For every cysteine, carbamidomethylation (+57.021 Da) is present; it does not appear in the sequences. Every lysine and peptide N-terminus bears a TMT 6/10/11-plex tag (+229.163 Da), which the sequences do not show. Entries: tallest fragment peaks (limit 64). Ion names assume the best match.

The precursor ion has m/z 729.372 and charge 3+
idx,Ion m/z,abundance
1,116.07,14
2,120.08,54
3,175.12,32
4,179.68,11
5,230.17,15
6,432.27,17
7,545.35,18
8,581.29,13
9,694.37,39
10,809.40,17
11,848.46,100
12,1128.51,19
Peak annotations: 175.12 is y1, 581.29 is y5, 694.37 is y6, 809.40 is y7, 1128.51 is y10, 432.27 is b2, 545.35 is b3, 848.46 is b6, 120.08 is immonium F, 230.17 is cleaved tag
Peptide call: TTLTSDPIFGDDLGAFMR
Confidence: high, 90%
Chemical formula: C94[13C]4H153N22[15N]O31S
Theoretical neutral mass: 2185.0928 Da
Bonds covered: 8 of 17
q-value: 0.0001
Observed mass: 2185.094 Da

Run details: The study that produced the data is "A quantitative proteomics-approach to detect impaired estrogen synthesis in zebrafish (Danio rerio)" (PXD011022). The sample was taken from Danio rerio. Experimental condition: material: testis; time: 21 days exposure. The enzyme used for digestion was trypsin. Analysis was carried out on Q Exactive.